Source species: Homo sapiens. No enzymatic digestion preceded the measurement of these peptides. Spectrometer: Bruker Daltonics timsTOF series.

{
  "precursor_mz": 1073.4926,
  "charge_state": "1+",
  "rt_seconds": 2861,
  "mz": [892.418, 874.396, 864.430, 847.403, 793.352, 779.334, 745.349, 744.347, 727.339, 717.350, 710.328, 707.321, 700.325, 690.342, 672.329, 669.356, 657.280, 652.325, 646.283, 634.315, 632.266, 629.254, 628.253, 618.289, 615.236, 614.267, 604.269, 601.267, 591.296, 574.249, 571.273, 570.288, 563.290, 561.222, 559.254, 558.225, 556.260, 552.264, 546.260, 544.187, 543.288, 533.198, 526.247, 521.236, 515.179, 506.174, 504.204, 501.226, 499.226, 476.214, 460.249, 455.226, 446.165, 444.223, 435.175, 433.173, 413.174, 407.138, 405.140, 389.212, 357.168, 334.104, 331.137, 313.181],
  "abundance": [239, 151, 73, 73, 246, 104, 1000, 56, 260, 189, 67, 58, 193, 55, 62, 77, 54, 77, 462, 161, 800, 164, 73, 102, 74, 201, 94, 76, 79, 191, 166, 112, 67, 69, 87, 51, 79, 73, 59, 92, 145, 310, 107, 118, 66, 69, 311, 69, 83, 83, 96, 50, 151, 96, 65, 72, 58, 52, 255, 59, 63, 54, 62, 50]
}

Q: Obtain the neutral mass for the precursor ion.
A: 1072.485 Da, where the mass equals 1 times (m/z − 1.00728).

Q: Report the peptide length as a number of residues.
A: It contains 9 residues.

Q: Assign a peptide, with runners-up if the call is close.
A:
* VSDMAQLFY, probability 0.99

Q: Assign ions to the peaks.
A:
313.181  internal AQL
331.137  internal MAQ
334.104  internal SDM
389.212  internal QLF
405.140  internal SDMA
433.173  b4
444.223  internal MAQL
446.165  internal DMAQ
460.249  internal AQLF
476.214  a5
504.204  b5
570.288  y4
604.269  a6
615.236  b6-NH3
632.266  b6
717.350  a7
727.339  b7-H2O
745.349  b7
864.430  a8
892.418  b8

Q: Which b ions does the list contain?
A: b4, b5, b6, b7 and b8.

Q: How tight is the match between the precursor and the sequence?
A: Against the calculated m/z of 1073.4972, the error is -4.3 ppm.